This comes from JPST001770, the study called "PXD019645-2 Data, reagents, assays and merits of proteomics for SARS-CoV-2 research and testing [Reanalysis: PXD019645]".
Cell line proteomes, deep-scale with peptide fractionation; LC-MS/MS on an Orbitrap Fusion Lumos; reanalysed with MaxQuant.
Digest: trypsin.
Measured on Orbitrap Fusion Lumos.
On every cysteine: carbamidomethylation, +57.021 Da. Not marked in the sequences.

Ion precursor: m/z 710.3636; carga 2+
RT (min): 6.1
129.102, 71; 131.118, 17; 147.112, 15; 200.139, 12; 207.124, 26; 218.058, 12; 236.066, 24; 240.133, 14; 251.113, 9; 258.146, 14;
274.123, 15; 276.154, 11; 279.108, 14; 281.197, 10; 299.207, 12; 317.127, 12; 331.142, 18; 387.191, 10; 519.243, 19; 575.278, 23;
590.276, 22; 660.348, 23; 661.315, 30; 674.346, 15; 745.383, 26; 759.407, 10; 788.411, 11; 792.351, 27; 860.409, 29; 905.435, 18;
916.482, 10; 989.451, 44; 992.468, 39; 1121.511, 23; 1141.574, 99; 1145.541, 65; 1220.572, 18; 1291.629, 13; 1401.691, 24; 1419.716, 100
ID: KAVESLMAANEEK (99%)
Mods: none; Formula: C59H102N16O22S; Precursor mass error: +3.6 ppm; Explained intensity: 47%; Bond coverage: 10 of 12; Observed mass: 1418.713 Da
Matched peaks: 129.102 = y1-H2O+, 147.112 = y1+, 200.139 = b2+, 258.146 = y2-H2O+, 274.123 = int. MAA, 276.154 = y2+, 281.197 = b3-H2O+, 299.207 = b3+, 387.191 = y3-H2O+, 519.243 = y4+, 590.276 = y5+, 661.315 = y6+, 759.407 = b7+, 792.351 = y7+, 905.435 = y8+, 992.468 = y9+, 1121.511 = y10+, 1220.572 = y11+, 1419.716 = prec+